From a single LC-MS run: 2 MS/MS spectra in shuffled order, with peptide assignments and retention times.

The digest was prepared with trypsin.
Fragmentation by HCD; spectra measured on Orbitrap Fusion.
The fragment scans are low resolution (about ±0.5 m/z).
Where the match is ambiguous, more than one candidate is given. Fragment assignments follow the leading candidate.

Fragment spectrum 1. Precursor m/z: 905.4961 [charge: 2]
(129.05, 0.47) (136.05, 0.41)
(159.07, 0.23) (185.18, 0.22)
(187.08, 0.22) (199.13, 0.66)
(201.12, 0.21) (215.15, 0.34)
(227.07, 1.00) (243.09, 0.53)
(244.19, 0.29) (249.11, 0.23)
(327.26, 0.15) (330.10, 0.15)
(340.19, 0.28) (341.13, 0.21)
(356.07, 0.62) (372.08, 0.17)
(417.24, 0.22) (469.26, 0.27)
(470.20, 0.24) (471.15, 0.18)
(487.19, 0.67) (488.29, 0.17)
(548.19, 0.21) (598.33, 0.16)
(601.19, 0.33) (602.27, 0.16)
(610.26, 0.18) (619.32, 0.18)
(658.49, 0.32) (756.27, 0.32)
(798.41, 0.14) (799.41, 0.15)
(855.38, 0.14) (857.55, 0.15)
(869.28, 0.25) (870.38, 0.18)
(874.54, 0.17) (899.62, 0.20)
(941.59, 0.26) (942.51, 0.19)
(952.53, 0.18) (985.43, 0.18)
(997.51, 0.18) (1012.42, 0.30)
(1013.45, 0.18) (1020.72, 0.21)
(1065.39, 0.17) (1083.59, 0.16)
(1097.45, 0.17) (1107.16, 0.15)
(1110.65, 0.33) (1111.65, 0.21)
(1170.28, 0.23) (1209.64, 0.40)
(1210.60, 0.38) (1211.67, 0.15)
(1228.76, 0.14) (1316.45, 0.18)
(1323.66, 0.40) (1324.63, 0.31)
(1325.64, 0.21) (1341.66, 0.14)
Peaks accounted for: 487.19 is y4 | 601.19 is y5 | 941.59 is y8 | 1012.42 is y9 | 1083.59 is y10 | 1341.66 is y12 | 227.07 is b2 | 340.19 is b3 | 469.26 is b4 | 598.33 is b5 | 798.41 is b7 | 869.28 is b8 | 997.51 is b9 | 1110.65 is b10 | 1209.64 is b11 | 1323.66 is b12 | 243.09 is y2-H2O | 372.08 is y3-H2O | 199.13 is a2 | 488.29 is y4 isotope | 602.27 is y5 isotope | 870.38 is b8 isotope | 942.51 is y8 isotope | 1013.45 is y9 isotope | 1111.65 is b10 isotope | 1210.60 is b11 isotope | 1324.63 is b12 isotope
Matches:
#1 LLIEEEAAKLVNPEEL: near certain
RT (min): 92.0

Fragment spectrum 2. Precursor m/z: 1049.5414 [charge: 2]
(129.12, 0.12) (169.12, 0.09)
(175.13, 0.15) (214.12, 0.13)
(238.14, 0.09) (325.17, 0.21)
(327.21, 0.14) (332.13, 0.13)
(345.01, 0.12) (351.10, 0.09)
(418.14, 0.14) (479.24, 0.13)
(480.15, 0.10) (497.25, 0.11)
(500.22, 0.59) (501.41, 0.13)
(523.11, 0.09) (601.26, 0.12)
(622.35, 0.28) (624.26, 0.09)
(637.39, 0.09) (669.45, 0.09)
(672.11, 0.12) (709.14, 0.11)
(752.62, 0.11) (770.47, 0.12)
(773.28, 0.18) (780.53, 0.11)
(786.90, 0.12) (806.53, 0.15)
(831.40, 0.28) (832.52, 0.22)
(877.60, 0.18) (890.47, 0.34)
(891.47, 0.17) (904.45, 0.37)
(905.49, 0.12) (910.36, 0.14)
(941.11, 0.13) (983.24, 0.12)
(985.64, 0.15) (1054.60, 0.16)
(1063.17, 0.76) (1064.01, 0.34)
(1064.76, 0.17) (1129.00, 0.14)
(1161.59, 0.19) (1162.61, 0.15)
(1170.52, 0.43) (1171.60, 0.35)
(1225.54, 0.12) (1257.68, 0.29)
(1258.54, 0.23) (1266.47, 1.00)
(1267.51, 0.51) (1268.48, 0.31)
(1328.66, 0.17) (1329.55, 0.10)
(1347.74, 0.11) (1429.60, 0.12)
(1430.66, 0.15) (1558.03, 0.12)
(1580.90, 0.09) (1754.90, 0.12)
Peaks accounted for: 332.13 is y4 | 500.22 is y6 | 601.26 is y7 | 773.28 is y9 | 1170.52 is y13 | 1257.68 is y14 | 1328.66 is y15 | 1429.60 is y16 | 877.60 is y19 2+ | 345.01 is b4 | 669.45 is b7 | 129.12 is y1-H2O | 327.21 is b4-H2O | 910.36 is b10-H2O | 770.47 is b8 or y17-H2O 2+ | 501.41 is y6 isotope | 1171.60 is y13 isotope | 1258.54 is y14 isotope | 1329.55 is y15 isotope
Matches:
#1 ATTAPVQTASPAQTTATPAAGGK: near certain
RT (min): 23.6